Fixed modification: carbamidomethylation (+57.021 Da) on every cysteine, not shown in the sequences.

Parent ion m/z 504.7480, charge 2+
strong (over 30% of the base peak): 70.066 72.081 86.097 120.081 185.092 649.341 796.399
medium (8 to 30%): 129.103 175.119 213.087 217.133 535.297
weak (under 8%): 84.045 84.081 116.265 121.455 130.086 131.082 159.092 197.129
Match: DPFNNVFR
Est. probability: 99%
PTMs: none; Molecular formula: C46H65N13O13; Precursor mass error: -1.0 ppm; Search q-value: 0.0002; Measured neutral mass: 1007.481 Da; Order taken from the database: D1-P2, N5-F7
Peak labels:
| m/z | ion |
|---|---|
| 70.066 | P immonium |
| 72.081 | V immonium |
| 120.081 | F immonium |
| 175.119 | y1 |
| 185.092 | a2 |
| 213.087 | b2 |
| 535.297 | y4 |
| 649.341 | y5 |

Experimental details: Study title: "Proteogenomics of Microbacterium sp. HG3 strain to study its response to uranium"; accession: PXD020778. In terms of species, the sample is from Microbacterium sp. Sample conditions: strain: HG3. The digesting enzyme was trypsin. Spectra from Q Exactive HF.